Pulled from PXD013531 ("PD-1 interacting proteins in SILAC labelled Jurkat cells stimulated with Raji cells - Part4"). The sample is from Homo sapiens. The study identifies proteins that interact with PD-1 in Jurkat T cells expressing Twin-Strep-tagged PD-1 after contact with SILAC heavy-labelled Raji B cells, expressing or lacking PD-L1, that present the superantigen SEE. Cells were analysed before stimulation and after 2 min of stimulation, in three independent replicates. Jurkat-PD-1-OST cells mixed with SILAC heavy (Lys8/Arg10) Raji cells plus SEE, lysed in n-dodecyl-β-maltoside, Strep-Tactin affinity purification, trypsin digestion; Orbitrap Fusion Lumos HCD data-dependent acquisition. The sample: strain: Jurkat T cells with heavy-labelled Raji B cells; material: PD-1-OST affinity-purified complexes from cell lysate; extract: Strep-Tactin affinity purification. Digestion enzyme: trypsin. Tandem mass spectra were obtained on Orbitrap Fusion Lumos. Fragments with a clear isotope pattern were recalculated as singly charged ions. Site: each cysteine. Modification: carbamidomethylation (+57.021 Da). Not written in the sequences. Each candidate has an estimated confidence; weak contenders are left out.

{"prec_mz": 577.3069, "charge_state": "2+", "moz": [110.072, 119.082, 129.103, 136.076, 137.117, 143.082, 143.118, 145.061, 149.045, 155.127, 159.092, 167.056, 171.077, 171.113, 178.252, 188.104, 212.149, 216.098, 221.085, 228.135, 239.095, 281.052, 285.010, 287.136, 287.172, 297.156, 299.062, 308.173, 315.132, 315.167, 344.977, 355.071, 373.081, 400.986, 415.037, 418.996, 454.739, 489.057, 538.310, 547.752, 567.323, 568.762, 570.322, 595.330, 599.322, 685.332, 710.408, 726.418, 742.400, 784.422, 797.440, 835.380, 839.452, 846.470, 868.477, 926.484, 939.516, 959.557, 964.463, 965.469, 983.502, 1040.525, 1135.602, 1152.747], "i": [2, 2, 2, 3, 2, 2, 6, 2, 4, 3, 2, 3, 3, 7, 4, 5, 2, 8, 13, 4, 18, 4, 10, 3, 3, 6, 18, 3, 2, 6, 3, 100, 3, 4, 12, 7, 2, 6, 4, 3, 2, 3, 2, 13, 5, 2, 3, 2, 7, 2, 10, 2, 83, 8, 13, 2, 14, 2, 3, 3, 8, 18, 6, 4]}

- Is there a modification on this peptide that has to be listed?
  Yes. The peptide carries the following: a heavy SILAC label on K13.

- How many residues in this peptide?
  It contains 13 residues.

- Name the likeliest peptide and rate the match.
  #1 LGGSPFGPAGTGK[Label:13C(6)15N(2)] (confident)

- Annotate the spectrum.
  137.117 y1-H2O | 143.118 a2 | 155.127 y1 | 171.113 b2 | 212.149 y2 | 216.098 internal-GTG | 228.135 b3 | 287.136 internal-AGTG | 287.172 a4 | 297.156 b4-H2O | 315.167 b4 | 454.739 y10-H2O++ | 538.310 y6 | 595.330 y7 | 742.400 y8 | 839.452 y9 | 926.484 y10 | 983.502 y11 | 1040.525 y12

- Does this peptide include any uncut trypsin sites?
  No, none.